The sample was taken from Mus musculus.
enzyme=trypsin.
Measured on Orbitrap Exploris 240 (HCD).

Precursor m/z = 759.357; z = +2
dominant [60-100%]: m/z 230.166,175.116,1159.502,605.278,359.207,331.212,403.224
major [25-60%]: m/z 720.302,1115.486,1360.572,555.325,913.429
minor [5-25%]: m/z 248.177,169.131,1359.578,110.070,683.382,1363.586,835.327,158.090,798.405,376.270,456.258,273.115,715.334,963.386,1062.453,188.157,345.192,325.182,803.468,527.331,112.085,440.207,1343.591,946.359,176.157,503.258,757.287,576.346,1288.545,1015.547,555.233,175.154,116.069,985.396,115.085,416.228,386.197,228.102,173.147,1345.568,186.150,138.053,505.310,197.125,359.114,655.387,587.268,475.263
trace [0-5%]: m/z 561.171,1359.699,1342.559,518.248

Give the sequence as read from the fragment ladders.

For the precursor at m/z 759.357 in charge state 2+, the neutral mass is 1516.699 Da.

The y-ion series, read from the C-terminus, with a start of 19.018 (water plus a proton):
y1 175.116: +156.098 = R
y3 403.224: +228.108 = a gap that may be D + L/I, or E + V, or M + P (this step gives no order)
y4 518.248: +115.024 = D
y5 605.278: +87.030 = S
y6 720.302: +115.024 = D
y7 835.327: +115.025 = D
y8 963.386: +128.059 = Q
y9 1062.453: +99.067 = V
y10 1159.502: +97.049 = P
Subtracting the last y ion from MH+: 358.20 = E with the terminal +229.16

b-ion ladder, read starting at the N-terminus, from a single proton (1.007):
b1 359.207: +358.200 = E with the terminal +229.16
b2 456.258: +97.051 = P
b3 555.325: +99.067 = V
b4 683.382: +128.057 = Q
b5 798.405: +115.023 = D
b6 913.429: +115.024 = D
b8 1115.486: +202.057 = a gap that may be D + S (this step gives no order)
b10 1343.591: +228.105 = a gap that may be D + L/I, or E + V, or M + P, or N + N (this step gives no order)
From the final b ion to the whole peptide (MH+ minus water): 156.11 = R

Sequence with mass gaps: (tmt)-EPVQDDSD(228.105 Da)R.

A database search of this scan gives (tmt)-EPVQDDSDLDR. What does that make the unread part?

228.105 = LD (calculated 228.111)
Whole peptide: calculated 1516.721 Da, measured 1516.699.

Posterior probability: 99%
Peak identities:
ion	m/z
R-NH3 immonium	112.085
y1-NH3	158.090
int. PV-CO	169.131
y1	175.116
int. PV	197.125
whole tag	230.166
y2-NH3	273.115
int. PVQ	325.182
a1	331.212
int. QDD	359.114
b1	359.207
y3-NH3	386.197
y3	403.224
int. PVQD	440.207
b2	456.258
y4	518.248
a3	527.331
int. PVQDD	555.233
b3	555.325
y5-H2O	587.268
y5	605.278
a4	655.387
b4	683.382
y6	720.302
b5	798.405
y7	835.327
b6	913.429
y8-NH3	946.359
y8	963.386
y9	1062.453
b8	1115.486
y10	1159.502
b10	1343.591